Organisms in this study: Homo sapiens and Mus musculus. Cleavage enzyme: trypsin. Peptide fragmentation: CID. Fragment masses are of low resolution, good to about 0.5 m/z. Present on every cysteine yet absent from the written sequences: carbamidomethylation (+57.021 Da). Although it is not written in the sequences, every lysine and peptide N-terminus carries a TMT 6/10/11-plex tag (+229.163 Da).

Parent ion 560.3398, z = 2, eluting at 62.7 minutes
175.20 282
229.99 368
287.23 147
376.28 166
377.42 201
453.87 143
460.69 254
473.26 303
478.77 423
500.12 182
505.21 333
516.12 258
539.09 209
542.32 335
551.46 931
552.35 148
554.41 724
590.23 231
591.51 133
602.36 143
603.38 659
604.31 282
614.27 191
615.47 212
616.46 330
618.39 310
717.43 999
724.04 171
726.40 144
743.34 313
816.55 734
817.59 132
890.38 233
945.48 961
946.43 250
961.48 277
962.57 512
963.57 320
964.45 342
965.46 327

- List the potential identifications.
  1. FQLVVER, 98%

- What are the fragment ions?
  y1 at 175.20; y5 at 615.47; y6 at 743.34; b1 at 377.42; b2 at 505.21; b3 at 618.39; b4 at 717.43; b5 at 816.55; b6 at 945.48; y2-NH3 at 287.23; y6-NH3 at 726.40; a3 at 590.23; parent-H2O²⁺ at 551.46; b5+i at 817.59; b6+i at 946.43

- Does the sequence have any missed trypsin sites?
  No missed cleavages.